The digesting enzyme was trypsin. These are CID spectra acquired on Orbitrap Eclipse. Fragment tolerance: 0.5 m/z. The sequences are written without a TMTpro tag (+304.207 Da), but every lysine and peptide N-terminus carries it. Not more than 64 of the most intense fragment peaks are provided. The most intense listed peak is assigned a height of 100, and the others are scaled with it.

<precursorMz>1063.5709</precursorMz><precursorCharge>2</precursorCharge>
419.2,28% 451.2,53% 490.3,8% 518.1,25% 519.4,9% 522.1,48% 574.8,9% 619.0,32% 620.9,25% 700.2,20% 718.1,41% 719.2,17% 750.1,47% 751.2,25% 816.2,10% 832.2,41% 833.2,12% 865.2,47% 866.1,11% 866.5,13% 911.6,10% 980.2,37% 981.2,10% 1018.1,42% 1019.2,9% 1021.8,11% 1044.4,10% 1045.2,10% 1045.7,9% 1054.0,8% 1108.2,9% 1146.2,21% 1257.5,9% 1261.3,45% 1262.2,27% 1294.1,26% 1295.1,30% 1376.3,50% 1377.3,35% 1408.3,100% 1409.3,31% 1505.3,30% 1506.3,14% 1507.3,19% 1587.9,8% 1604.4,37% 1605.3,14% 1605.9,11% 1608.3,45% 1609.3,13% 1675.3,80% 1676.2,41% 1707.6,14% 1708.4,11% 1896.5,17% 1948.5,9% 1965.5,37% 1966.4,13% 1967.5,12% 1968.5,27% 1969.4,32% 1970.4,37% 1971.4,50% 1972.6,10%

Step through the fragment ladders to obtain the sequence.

The precursor ion at m/z 1063.5709 carries charge 2+, so its neutral mass is 2125.127 Da.

The y-ion series, read from the C-terminus, with a start of 19.018 (water plus a proton):
y1 451.2: +432.2 = K(+304.21)
y2 522.1: +70.9 = A
y4 750.1: +228.0 = a gap, perhaps D + L/I, or E + V, or M + P, or N + N
y5 865.2: +115.1 = D
y6 980.2: +115.0 = D
y7 1108.2: +128.0 = Q
y9 1408.3: +300.1 = a gap, perhaps H + Y, or N + W
y10 1507.3: +99.0 = V
y12 1707.6: +200.3 = a gap, perhaps A + E, or C + P, or L/I + S, or T + V
Gap between the last y ion and the whole peptide (MH+): 418.5 = N with the terminal +304.21

b series read N-terminus first; origin at a proton (1.007):
b1 419.2: +418.2 = N with the terminal +304.21
b2 518.1: +98.9 = V
b3 619.0: +100.9 = T
b4 718.1: +99.1 = V
b5 832.2: +114.1 = N
b6 1018.1: +185.9 = W
b7 1146.2: +128.1 = Q
b8 1261.3: +115.1 = D
b9 1376.3: +115.0 = D
b10 1505.3: +129.0 = E
b11 1604.4: +99.1 = V
From the last b ion to the whole peptide (MH+ - H2O): 503.7 = a gap, perhaps A + K(+304.21)

The matched peptide reads NVTVNWQDDEVAK and has a calculated mass of 2125.130 Da.

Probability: 0.99
Fragment matches: y9+ (1408.3) | y1+ (451.2) | b9+ (1376.3) | y2+ (522.1) | y4+ (750.1) | y5+ (865.2) | b8+ (1261.3) | b6+ (1018.1) | b5+ (832.2) | b4+ (718.1) | y6+ (980.2) | b11+ (1604.4) | b9+ M+1 (1377.3) | b3+ (619.0) | y9+ M+1 (1409.3) | b10+ (1505.3) | b1+ (419.2) | b8+ M+1 (1262.2) | y4+ M+1 (751.2) | b2+ (518.1) | b7+ (1146.2) | b4-H2O+ (700.2) | y10+ (1507.3) | b4+ M+1 (719.2) | y12+ (1707.6) | b11+ M+1 (1605.3) | b10+ M+1 (1506.3) | b5+ M+1 (833.2) | y5+ M+1 (866.1) | y6+ M+1 (981.2) | y7+ (1108.2) | b6+ M+1 (1019.2)